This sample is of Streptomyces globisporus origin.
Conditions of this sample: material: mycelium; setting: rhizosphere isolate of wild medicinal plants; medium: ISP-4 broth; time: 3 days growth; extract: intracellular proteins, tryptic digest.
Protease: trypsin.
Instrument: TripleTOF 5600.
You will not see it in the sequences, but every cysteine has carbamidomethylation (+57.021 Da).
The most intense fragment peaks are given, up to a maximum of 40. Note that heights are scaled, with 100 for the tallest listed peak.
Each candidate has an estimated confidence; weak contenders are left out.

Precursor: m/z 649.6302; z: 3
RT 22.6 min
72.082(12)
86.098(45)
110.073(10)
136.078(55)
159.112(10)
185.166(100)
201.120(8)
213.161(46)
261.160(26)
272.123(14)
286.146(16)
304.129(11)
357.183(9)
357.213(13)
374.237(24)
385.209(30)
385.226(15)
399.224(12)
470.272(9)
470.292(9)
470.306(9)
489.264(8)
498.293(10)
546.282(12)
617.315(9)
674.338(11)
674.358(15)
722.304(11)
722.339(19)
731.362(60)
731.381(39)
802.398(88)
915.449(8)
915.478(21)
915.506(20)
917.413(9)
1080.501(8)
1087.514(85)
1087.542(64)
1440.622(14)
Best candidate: GTYSVSSSVYGHPEDFSK [tentative]
Observed mass: 1945.869 Da
Fragment annotation:
136.078 imm Y
722.339 y6
72.082 imm V
304.129 b3-18
110.073 imm H
Probably co-isolated: LVGDIAGGAGDLGGK [z=2] - b2 213.161, y4 374.237, b4 385.209, y5 489.264, b5 498.293, y13 1087.542